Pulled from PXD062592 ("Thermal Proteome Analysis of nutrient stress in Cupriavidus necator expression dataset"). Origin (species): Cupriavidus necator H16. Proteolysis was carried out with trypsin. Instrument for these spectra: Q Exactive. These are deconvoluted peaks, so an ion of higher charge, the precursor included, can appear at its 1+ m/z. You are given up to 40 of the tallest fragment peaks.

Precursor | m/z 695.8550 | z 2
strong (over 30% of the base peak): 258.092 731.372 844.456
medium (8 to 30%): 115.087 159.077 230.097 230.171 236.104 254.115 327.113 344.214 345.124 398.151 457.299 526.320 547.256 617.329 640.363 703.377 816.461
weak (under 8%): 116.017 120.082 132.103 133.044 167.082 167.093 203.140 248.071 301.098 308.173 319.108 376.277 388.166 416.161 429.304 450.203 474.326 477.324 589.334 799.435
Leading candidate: (+229.16)-NLC(+57.02)NIPC(+57.02)SAL
Assignment confidence: confident
PTMs: a TMT 6/10/11-plex tag on the N-terminus, carbamidomethylation on C3 and carbamidomethylation on C7; Precursor mass error: +0.5 ppm; Intensity explained: 81%; Specificity: one end was not made by the enzyme
Identified fragments:
- 132.103: y1+
- 203.140: y2+
- 450.203: y4+
- 547.256: y5+
- 344.214: b1+
- 457.299: b2+
- 617.329: b3+
- 731.372: b4+
- 844.456: b5+
- 429.304: a2+
- 589.334: a3+
- 703.377: a4+
- 816.461: a5+
- 159.077: int(SA)
- 230.097: int(PC(+57.02)-CO)
- 248.071: int(C(+57.02)S)
- 258.092: int(PC(+57.02))
- 301.098: int(C(+57.02)SA-H2O)
- 319.108: int(C(+57.02)SA)
- 327.113: int(PC(+57.02)S-H2O)
- 345.124: int(PC(+57.02)S)
- 388.166: int(LC(+57.02)N)
- 416.161: int(PC(+57.02)SA)
- 133.044: immonium C(cam)
- 230.171: cleaved tag